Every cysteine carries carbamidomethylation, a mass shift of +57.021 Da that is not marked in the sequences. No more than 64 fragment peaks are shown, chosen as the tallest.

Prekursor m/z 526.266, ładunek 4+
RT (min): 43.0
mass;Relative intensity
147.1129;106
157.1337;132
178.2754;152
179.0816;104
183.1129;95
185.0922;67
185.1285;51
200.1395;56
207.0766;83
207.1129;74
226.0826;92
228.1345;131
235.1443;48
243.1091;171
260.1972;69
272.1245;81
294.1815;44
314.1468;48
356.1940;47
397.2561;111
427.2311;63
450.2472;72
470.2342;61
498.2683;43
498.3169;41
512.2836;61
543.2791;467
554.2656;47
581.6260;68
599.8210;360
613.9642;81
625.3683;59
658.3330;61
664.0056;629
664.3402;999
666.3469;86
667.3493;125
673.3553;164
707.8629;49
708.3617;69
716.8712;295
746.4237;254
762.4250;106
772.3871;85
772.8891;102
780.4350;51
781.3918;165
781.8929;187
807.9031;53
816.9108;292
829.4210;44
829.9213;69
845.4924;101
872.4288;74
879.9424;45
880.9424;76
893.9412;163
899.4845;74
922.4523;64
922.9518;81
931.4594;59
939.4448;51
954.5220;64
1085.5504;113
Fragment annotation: y1 147.1129; y2 260.1972; y3 397.2561; y4 512.2836; y5 625.3683; y6 762.4250; y7 899.4845; y7++ 450.2472; y9 1085.5504; y9++ 543.2791; y10++ 599.8210; y11++ 673.3553; y12++ 716.8712; y13++ 781.3918; y14++ 816.9108; y15++ 880.9424; b2 228.1345; b4 470.2342; y12-H2O++ 707.8629; y12-NH3++ 708.3617; y13-H2O++ 772.3871; y14-H2O++ 807.9031; y15-NH3++ 872.4288; a2 200.1395; internal NQ 243.1091; internal NQA 314.1468; internal LNQ 356.1940; internal LNQA 427.2311; y13-H2O++ M+1 772.8891; y13++ M+1 781.8929
Peptide: (+43.01)-ALNQAESFIGEHHLDHLK
Probability correct: 0.75
Other possibilities: none of these 0.25

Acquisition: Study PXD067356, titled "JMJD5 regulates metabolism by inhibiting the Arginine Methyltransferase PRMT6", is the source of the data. The study's record names Homo sapiens and Mus musculus. Sample details: genotype: JMJD5 wild type. Protease for the digest: trypsin. Note that the data were acquired on Orbitrap Fusion Lumos with HCD fragmentation.